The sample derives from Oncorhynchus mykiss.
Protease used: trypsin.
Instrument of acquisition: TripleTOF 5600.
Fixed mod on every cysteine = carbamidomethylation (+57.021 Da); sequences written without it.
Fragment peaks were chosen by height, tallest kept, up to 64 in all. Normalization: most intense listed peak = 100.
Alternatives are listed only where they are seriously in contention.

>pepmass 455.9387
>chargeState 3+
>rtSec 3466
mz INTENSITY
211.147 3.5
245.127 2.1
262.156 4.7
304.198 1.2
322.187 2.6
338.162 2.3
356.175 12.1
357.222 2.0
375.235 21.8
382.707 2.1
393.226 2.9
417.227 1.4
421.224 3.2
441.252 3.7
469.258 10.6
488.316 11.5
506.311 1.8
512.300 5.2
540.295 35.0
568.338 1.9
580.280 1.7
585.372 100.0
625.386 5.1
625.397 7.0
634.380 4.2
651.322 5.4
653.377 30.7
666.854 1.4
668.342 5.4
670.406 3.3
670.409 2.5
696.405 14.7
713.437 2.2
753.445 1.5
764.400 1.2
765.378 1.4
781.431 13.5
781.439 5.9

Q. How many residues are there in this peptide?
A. It contains 12 residues.

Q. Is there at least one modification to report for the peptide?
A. No reportable modification.

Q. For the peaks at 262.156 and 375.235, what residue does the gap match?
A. With a residue mass of 113.084, leucine or isoleucine (L/I) matches the gap of 113.079.

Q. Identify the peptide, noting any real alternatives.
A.
  FAHLAIQPILSR | secure, 99%

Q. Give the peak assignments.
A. y5 (585.37); b5 (540.30); b6 (653.38); y3 (375.24); y6-NH3 (696.41); b3 (356.18); y4 (488.32); b4 (469.26); b7 (781.44); a5 (512.30); a6 (625.39); y2 (262.16); internal PI (211.15); internal AHLA (393.23); internal AHL (322.19); b3-H2O (338.16); y6 (713.44); y2-NH3 (245.13); b7-NH3^2 (382.71); y6^2 (357.22); y5-NH3 (568.34); a7 (753.45); b7-NH3 (764.40)

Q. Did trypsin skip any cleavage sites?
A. No.